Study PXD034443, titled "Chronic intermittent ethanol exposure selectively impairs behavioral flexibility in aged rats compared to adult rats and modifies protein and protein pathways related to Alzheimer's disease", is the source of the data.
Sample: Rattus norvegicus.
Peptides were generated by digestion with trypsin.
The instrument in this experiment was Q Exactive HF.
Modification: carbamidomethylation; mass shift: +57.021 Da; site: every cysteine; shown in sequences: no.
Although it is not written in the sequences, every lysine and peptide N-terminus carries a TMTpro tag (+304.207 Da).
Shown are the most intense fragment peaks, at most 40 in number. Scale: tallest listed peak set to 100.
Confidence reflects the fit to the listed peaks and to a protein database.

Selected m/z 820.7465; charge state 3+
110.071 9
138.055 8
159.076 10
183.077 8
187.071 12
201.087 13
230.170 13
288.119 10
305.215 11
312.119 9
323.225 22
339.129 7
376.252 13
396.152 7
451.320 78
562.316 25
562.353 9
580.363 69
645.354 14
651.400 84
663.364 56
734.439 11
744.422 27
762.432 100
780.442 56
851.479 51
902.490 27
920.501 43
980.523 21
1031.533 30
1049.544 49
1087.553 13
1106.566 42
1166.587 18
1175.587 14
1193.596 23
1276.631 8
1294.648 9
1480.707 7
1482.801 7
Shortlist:
1) AGETVGTEGSTGEEAEAEK, probability 99%
Elemental formula: C89[13C]14H168N22[15N]4O42
Theoretical neutral mass: 2459.2161 Da
From protein: Amphiphysin (Amph, O08838)
Residues: 468-486
Species: Rattus norvegicus
Measured neutral mass: 2459.218 Da
Termini: one end was not made by the enzyme
Stretches of unproven order: G2-E3, G6-T7, G12-E13
Peak assignments:
451.320  y1
580.363  y2
651.400  y3
780.442  y4
851.479  y5
980.523  y6
1166.587  y8
376.252  b1
562.316  b3
663.364  b4
762.432  b5
920.501  b7
1049.544  b8
1106.566  b9
1193.596  b10
1294.648  b11
1480.707  b13
562.353  y2-H2O
645.354  b4-H2O
744.422  b5-H2O
902.490  b7-H2O
1031.533  b8-H2O
1175.587  b10-H2O
1276.631  b11-H2O
734.439  a5
159.076  int GT
183.077  int EA-H2O
187.071  int GE
201.087  int EA
288.119  int GET
305.215  tag ion